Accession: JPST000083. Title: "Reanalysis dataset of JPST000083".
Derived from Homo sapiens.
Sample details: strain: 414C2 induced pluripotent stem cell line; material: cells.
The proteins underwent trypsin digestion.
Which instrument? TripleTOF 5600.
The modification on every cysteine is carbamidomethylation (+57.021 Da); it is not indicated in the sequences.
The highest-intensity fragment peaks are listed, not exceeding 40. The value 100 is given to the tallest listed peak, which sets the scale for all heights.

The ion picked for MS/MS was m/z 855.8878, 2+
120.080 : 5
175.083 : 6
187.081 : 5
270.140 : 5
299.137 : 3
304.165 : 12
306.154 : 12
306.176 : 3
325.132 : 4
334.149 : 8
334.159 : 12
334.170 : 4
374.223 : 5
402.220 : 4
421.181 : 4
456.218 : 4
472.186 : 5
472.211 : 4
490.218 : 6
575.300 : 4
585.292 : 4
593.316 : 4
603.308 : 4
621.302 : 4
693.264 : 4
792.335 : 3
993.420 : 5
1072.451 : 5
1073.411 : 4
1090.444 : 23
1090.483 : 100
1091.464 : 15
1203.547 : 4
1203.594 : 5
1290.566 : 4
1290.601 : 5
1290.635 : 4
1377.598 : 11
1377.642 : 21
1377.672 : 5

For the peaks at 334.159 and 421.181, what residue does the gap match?
Taking the difference yields 87.022, in agreement with serine (S), residue mass 87.032.

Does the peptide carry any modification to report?
No modifications to list.

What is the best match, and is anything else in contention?
FWSSLPSNVCNDER (prob. 0.99)

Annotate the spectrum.
y2 304.165
y5 693.264
y6 792.335
y8 993.420
y9 1090.444
y10 1203.547
y11 1290.566
y12 1377.598
b2 334.159
b3 421.181
b5 621.302
y9-H2O 1072.451
y9-NH3 1073.411
b4-H2O 490.218
a2 306.154
int PSN 299.137
Imm-F 120.080

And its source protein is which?
Glypican-4 (GPC4, O75487), residues 399 to 412.

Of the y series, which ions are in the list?
y2, y5, y6, y8, y9, y10, y11 and y12.